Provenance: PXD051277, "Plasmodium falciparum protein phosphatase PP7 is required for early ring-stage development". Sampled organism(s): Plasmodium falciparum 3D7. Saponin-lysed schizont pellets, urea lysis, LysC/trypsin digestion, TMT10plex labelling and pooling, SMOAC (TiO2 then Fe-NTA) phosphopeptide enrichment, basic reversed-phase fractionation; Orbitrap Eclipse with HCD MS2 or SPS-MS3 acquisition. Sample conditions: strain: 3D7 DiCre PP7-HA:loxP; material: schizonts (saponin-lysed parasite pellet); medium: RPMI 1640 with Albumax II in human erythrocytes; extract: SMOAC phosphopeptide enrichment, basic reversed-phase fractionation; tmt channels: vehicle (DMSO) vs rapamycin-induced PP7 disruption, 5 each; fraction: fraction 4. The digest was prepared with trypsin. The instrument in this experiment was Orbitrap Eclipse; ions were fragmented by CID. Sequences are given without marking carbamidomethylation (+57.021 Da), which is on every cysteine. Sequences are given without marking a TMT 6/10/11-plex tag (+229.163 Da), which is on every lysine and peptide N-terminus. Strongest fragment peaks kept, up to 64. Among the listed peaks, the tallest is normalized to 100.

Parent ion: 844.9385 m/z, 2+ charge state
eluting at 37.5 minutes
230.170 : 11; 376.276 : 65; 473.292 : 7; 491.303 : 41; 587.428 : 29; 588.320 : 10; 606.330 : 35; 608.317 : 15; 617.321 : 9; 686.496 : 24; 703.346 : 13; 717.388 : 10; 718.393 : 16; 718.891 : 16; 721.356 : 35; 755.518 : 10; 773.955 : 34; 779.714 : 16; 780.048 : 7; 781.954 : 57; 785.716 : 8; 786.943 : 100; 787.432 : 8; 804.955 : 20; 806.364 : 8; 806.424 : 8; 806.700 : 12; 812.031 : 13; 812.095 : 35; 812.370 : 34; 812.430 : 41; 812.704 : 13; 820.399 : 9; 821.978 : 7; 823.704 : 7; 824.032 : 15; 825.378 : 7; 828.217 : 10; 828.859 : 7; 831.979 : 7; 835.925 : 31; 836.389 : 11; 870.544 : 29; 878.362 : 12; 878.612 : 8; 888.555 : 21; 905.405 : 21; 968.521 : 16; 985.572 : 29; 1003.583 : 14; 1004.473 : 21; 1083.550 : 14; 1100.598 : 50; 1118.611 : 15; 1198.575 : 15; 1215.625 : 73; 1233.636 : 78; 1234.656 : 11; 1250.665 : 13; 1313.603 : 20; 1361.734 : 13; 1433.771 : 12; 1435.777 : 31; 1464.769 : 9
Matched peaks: y1 = 376.276, y2 = 491.303, y3 = 606.330, y4 = 721.356, y5 = 836.389, b1 = 587.428, b2 = 686.496, b4 = 968.521, b5 = 1083.550, b6 = 1198.575, b7 = 1313.603, y2-H2O = 473.292, y3-H2O = 588.320, y4-H2O = 703.346, y6-H3PO4 = 905.405, y7-H3PO4 = 1004.473, b3-H3PO4 = 755.518, b4-H3PO4 = 870.544, b5-H3PO4 = 985.572, b6-H3PO4 = 1100.598, b7-H3PO4 = 1215.625, b7-H3PO4 2+ = 608.317, intact tag = 230.170
Likeliest peptide: KVS(ph)DDDDK, 99%
PTMs: phosphorylation on S3 | Chemical formula: C60[13C]12H121N13[15N]3O27P | Monoisotopic mass: 1687.8638 Da | Error: -0.8 ppm | Share of listed intensity explained: 43% | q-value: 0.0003 | Precursor neutral mass: 1687.862 Da | Residues the ladder does not order: none